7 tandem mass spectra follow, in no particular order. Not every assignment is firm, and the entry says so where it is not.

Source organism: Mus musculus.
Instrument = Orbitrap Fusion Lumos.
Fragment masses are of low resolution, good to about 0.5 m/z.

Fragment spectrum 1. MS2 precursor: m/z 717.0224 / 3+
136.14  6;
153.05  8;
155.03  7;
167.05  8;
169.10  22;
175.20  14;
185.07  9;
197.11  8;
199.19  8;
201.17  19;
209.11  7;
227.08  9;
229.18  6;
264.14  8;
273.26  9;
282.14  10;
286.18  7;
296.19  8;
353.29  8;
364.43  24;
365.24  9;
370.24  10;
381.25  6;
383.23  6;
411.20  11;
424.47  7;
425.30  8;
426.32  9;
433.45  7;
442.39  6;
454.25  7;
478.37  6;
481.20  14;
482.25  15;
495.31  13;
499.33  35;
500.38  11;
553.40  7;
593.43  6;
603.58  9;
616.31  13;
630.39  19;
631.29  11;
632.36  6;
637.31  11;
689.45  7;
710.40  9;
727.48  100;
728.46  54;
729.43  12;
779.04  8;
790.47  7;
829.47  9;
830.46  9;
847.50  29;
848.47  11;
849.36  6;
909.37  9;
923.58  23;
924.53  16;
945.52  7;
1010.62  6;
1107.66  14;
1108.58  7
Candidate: ASGPLS(+79.97)PPTGPPSPVPMGPAVR
Estimated probability: 85%
Lower-ranked matches: AS(+79.97)GPLSPPTGPPSPVPMGPAVR 10%
Monoisotopic mass: 2148.0439 Da
Explained intensity: 57%
Source protein: Tuberin (Tsc2, Q61037)
Organism: Mus musculus
Residues the ladder does not order: A1-L5, P7-G10, P14-V15, P19-V21
Explained peaks (first sequence):
ion	m/z
y1	175.20
y7²⁺	364.43
y4-NH3	425.30
b5	426.32
y4	442.39
y5-NH3	482.25
b6-H3PO4	495.31
y5	499.33
y5+i	500.38
b6	593.43
y6	630.39
b8-H3PO4	689.45
y7-NH3	710.40
y7	727.48
y7+i	728.46
y16²⁺	779.04
b9-H3PO4	790.47
b10-H3PO4	847.50
b10-H3PO4+i	848.47
y9	923.58
y9+i	924.53
b10	945.52
y10	1010.62
y11	1107.66
y11+i	1108.58

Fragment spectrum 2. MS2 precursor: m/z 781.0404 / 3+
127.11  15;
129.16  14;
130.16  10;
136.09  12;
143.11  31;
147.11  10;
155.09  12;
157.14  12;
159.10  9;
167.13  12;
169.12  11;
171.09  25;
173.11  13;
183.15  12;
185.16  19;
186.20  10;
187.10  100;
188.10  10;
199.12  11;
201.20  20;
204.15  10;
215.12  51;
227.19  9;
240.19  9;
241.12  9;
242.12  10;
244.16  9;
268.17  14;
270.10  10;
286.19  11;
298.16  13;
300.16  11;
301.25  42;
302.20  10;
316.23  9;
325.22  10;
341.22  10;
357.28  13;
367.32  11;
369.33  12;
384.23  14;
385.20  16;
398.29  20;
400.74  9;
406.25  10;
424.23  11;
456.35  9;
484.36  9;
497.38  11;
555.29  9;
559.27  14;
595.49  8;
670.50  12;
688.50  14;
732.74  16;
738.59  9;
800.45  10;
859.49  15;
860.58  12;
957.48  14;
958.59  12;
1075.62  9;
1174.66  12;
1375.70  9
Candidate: DVLGPSTVVANSDEPQHLT(+79.97)PGK
Estimated probability: 99%
Monoisotopic mass: 2340.0999 Da
Explained intensity: 39%
Source protein: Oxysterol-binding protein-related protein 8 (Osbpl8, B9EJ86)
Organism: Mus musculus
Residues the ladder does not order: D1-V2, L3-G4, P5-T7, V8-E14, P15-H17, L18-T19
Explained peaks:
ion	m/z
y1-H2O	129.16
y1	147.11
a2	187.10
y2	204.15
b2	215.12
y5²⁺	298.16
a3	300.16
y3	301.25
a4	357.28
y4-H3PO4	384.23
b4	385.20
y5-H3PO4	497.38
b7	670.50
y13-H3PO4²⁺	688.50
y8-H3PO4	859.49
y8	957.48
y13-H3PO4	1375.70

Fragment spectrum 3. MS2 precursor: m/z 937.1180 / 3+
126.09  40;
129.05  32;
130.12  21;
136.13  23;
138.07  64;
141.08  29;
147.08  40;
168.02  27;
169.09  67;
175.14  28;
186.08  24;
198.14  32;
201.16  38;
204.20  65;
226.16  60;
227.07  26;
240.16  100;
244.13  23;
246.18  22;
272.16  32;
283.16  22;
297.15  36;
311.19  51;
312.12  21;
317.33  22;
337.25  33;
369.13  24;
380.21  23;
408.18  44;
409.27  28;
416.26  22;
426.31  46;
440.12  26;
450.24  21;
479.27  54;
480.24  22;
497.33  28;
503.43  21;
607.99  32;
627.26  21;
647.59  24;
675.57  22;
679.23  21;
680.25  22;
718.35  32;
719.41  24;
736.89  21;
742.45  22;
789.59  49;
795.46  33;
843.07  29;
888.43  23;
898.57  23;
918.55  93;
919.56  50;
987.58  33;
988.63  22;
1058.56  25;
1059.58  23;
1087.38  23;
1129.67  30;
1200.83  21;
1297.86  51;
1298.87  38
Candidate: APAPAAPAAAEPQAEAPAAAASS(+79.97)EQSVAVK
Estimated probability: 55%
Lower-ranked matches: APAPAAPAAAEPQAEAPAAAAS(+79.97)SEQSVAVK 30%; APAPAAPAAAEPQAEAPAAAASSEQS(+79.97)VAVK 10%
Source protein: Brain acid soluble protein 1 (Basp1, Q91XV3)
Organism: Mus musculus
Explained peaks (first sequence):
ion	m/z
y1-H2O	129.05
a2	141.08
y1	147.08
b2	169.09
b3	240.16
y2	246.18
y3	317.33
b4	337.25
a5	380.21
b5	408.18
y4	416.26
b6	479.27
b6+i	480.24
y5	503.43
b8	647.59
b9	718.35
y7-H2O	742.45
b10	789.59
b11	918.55
b11+i	919.56
y11-H3PO4	1058.56
y12-H3PO4	1129.67

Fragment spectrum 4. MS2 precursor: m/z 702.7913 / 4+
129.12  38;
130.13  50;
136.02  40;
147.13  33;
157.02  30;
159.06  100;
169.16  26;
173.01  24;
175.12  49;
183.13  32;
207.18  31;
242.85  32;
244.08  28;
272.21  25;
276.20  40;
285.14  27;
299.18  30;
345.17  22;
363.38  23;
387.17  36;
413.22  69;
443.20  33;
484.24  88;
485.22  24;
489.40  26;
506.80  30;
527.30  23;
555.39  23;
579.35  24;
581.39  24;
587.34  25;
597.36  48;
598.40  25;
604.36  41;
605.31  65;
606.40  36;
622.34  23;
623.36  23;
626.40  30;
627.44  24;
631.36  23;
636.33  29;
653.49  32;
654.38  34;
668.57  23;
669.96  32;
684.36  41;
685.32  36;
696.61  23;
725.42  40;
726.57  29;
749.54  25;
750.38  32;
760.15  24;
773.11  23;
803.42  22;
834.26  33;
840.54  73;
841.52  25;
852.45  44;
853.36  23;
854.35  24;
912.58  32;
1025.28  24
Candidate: WDSYENFNQHHEDS(+79.97)VDGALAHTR
Estimated probability: 40%
Lower-ranked matches: WDS(+79.97)YENFNQHHEDSVDGALAHTR 35%; WDSY(+79.97)ENFNQHHEDSVDGALAHTR 10%
Source protein: Tensin-2 (Tns2, Q8CGB6)
Organism: Mus musculus
Explained peaks (first sequence):
ion	m/z
imm. Y	136.02
y1-H2O	157.02
imm. W	159.06
y1	175.12
y3²⁺	207.18
y4²⁺	242.85
y2	276.20
y5²⁺	299.18
y7²⁺	363.38
y3	413.22
y4	484.24
y4+i	485.22
y5-H2O	579.35
y5	597.36
y5+i	598.40
y7	725.42
y8	840.54
y8+i	841.52

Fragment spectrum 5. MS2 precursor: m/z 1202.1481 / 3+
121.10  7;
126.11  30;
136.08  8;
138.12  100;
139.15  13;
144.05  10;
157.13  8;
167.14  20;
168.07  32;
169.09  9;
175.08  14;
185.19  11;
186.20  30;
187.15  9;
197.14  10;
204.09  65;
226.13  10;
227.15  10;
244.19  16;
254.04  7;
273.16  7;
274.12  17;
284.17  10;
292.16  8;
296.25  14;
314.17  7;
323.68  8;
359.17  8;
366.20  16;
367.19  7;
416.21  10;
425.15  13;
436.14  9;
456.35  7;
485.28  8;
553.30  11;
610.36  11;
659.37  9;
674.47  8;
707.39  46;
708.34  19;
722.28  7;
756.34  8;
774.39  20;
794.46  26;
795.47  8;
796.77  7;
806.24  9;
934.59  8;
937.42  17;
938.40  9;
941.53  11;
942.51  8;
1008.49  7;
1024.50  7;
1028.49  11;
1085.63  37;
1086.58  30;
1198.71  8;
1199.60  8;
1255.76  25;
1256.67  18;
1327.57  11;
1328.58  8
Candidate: no peptide assigned

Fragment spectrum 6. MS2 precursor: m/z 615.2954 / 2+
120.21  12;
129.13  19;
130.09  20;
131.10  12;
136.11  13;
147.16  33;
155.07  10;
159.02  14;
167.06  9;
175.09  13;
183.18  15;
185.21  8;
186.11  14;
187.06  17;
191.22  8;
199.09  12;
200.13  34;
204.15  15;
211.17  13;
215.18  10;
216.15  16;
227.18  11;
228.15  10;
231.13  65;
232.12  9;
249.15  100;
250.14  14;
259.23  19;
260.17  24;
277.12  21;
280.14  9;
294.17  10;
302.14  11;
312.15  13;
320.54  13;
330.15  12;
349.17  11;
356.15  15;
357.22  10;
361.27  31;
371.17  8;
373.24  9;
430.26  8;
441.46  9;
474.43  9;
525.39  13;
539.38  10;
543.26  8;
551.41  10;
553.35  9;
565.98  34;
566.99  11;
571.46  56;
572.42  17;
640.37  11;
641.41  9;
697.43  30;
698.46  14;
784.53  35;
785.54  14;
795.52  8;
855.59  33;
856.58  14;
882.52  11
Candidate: EFASGS(+79.97)PLTLK
Estimated probability: 99%
Monoisotopic mass: 1228.5741 Da
Explained intensity: 53%
Source protein: Protein unc-79 homolog (Unc79, Q0KK59)
Organism: Mus musculus
Residues the ladder does not order: E1-F2, G5-S6
Explained peaks:
ion	m/z
imm. F	120.21
y1-H2O	129.13
y1-NH3	130.09
y1	147.16
a2	249.15
b2-H2O	259.23
y2	260.17
b2	277.12
b3-H2O	330.15
y3	361.27
y4	474.43
y5-H2O	553.35
prec-H3PO4²⁺	565.98
y5	571.46
y5+i	572.42
y6-H3PO4	640.37
y7-H3PO4	697.43
y7-H3PO4+i	698.46
y8-H3PO4	784.53
y8-H3PO4+i	785.54
y7	795.52
y9-H3PO4	855.59
y9-H3PO4+i	856.58
y8	882.52

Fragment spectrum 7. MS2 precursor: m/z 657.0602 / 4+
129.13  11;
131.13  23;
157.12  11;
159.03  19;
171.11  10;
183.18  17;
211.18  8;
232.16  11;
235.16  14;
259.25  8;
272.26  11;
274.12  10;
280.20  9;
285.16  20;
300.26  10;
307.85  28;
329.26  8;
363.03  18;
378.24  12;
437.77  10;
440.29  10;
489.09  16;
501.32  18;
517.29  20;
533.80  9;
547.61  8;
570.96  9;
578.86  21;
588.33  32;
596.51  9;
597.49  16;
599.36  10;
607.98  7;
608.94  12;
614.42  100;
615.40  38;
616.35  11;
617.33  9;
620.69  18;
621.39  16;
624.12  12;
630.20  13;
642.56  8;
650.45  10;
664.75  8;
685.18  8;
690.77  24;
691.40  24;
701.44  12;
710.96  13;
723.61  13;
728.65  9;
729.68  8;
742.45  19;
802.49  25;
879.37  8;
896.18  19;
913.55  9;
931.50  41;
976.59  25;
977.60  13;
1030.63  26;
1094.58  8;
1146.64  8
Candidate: SALGEPIS(+79.97)PTGDHHGLPHQPPASSR
Estimated probability: 90%
Lower-ranked matches: SALGEPISPT(+79.97)GDHHGLPHQPPASSR 5%
Monoisotopic mass: 2624.2133 Da
Explained intensity: 42%
Source protein: von Willebrand factor A domain-containing protein 5B2 (Vwa5b2, Q3UR50)
Organism: Mus musculus
Residues the ladder does not order: S1-A2, E5-S8, P9-D12, G15-L16, P21-R25
Explained peaks (first sequence):
ion	m/z
a2	131.13
y1-H2O	157.12
b2	159.03
y5²⁺	259.25
b3	272.26
y6²⁺	307.85
b4	329.26
b5-H2O or y8²⁺	440.29
y5	517.29
y6	614.42
y6+i	615.40
y12²⁺	642.56
b7-H2O	650.45
b14-H3PO4²⁺ or y19³⁺	691.40
y13²⁺	710.96
y7	742.45
y8	879.37
y17²⁺	896.18
y9	976.59
y9+i	977.60
b21-H2O²⁺	1094.58
y11	1146.64